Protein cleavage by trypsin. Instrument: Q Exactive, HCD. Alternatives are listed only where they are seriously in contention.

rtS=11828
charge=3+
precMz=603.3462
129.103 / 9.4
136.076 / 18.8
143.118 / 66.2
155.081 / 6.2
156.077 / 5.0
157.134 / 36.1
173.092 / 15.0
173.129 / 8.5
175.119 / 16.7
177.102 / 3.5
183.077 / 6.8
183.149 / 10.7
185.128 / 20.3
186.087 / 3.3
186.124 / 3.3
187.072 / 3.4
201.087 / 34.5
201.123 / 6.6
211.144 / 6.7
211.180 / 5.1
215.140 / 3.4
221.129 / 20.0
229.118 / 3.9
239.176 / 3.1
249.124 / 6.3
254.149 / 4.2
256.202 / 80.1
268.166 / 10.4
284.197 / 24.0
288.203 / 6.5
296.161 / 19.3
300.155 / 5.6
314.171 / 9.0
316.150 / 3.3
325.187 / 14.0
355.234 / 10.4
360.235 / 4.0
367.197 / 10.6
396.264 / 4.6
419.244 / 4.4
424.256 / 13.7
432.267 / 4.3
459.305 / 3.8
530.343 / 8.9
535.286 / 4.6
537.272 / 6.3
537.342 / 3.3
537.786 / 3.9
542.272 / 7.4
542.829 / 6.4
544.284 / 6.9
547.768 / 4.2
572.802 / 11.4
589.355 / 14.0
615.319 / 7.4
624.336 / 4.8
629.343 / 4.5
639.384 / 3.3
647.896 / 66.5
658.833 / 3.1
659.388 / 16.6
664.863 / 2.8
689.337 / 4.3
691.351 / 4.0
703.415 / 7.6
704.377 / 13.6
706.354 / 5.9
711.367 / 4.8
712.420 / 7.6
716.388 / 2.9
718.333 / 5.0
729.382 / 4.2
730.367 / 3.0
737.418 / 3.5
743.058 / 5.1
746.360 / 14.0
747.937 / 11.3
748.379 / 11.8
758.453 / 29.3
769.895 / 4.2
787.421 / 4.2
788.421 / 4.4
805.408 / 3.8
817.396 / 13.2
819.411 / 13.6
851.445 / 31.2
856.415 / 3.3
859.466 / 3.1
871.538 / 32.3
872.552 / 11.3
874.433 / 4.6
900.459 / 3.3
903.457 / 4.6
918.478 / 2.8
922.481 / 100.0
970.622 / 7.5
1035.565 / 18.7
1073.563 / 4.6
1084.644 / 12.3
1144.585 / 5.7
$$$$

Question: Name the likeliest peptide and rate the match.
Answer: EAIAEPLNVIVEAVK(+57.02)R (prob. 90%)

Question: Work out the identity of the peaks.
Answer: 173.09 (a2), 175.12 (y1), 183.08 (b2-H2O), 201.09 (b2), 296.16 (b3-H2O), 300.16 (int(VEA)), 314.17 (b3), 325.19 (int(PLN)), 360.24 (y2), 367.20 (b4-H2O), 424.26 (int(PLNV)), 459.31 (y3), 530.34 (y4), 537.34 (int(PLNVI)), 542.83 (y9++), 639.38 (y11-NH3++), 647.90 (y11++), 659.39 (y5), 703.42 (y12-H2O++), 712.42 (y12++), 747.94 (y13++), 758.45 (y6), 871.54 (y7), 1084.64 (y9)

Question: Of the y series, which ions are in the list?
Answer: y1, y2, y3, y4, y5, y6, y7, y9, y11, y12 and y13.

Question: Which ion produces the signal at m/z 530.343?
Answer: The annotation at m/z 530.343 is y4, which stands for the last 4 residues (AVKR), charge 1+.

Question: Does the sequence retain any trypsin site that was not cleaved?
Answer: Zero missed sites.